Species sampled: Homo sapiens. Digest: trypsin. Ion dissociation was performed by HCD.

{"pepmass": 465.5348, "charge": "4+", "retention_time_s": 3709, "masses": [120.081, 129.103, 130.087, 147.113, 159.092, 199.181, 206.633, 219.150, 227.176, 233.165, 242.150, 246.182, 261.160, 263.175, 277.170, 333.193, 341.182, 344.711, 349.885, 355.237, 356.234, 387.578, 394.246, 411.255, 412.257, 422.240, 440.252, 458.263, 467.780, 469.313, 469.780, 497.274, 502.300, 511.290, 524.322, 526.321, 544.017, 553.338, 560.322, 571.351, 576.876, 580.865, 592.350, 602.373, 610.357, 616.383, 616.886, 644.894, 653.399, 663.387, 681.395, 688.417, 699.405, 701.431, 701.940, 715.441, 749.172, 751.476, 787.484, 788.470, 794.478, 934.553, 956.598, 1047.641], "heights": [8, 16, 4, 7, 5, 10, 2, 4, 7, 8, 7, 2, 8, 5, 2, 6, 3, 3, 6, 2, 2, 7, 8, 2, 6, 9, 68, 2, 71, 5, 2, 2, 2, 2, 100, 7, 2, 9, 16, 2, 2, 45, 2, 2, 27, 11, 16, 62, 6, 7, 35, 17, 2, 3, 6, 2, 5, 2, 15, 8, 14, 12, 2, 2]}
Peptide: ETKVLGALLFVKGAVWK (confidence 99%)
Modifications: none
Molecular formula: C90H147N21O21
Calculated mass: 1858.1080 Da
Matched intensity: 87%
Backbone bonds with an ion: 11 of 16
Protein match: Trafficking protein particle complex subunit 5 (TRAPPC5, Q8IUR0)
Protein's organism: Homo sapiens
Residues whose order the peaks leave open: E1-V4, G13-V15
Ion assignments:
120.081: imm. F
129.103: y1-H2O
130.087: y1-NH3
147.113: y1
159.092: imm. W
199.181: int LL-CO
227.176: int LL
233.165: int LF-CO
242.150: int LGA
261.160: int LF
277.170: b5-H2O^2
333.193: y2
341.182: b3-H2O
344.711: y6^2
349.885: y9^3
355.237: int LGAL
387.578: y10^3
394.246: y7^2
411.255: y11^3
440.252: b4-H2O
458.263: b4
467.780: y8^2
524.322: y9^2
553.338: b5-H2O
560.322: y5
571.351: b5
580.865: y10^2
610.357: b6-H2O
616.383: y11^2
616.886: y11^2 13C
644.894: y12^2
681.395: b7-H2O
688.417: y6
699.405: b7
701.431: y13^2
787.484: y7
794.478: b8-H2O
934.553: y8
1047.641: y9